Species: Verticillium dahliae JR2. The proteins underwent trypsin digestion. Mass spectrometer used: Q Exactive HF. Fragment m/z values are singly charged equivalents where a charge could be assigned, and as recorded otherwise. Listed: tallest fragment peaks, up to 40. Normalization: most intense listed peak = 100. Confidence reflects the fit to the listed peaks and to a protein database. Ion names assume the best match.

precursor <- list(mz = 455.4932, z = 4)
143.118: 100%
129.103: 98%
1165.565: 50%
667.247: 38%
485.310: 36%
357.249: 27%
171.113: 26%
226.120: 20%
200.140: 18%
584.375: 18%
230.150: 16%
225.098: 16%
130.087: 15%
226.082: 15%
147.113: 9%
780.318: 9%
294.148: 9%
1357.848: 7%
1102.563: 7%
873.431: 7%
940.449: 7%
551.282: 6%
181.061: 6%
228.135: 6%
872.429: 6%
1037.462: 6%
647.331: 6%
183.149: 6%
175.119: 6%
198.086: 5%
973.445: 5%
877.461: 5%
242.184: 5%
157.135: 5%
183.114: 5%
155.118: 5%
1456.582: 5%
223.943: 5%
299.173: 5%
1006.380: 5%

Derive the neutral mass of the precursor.
The expression (m/z − 1.00728) × 4 evaluates to 1817.944 Da.

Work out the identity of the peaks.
{"129.10": "y1-H2O+", "130.09": "y1-NH3+", "143.12": "a2+", "147.11": "y1+", "171.11": "b2+", "230.15": "y2-CH4SO+", "294.15": "y2+", "299.17": "b3+", "647.33": "y10++", "940.45": "y7+", "1165.57": "y9+"}

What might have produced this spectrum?
1) AVQNIKPQVDRFEM[Oxidation]K (prob. 99%)

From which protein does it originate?
Adenosylhomocysteinase (BJF96_g5168, A0A2J8F7L7), residues 320 to 334.

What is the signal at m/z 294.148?
m/z 294.148, ion y2+, the last 2 residues (MK), charge 1+.

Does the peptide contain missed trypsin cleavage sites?
After R11; 1 in total.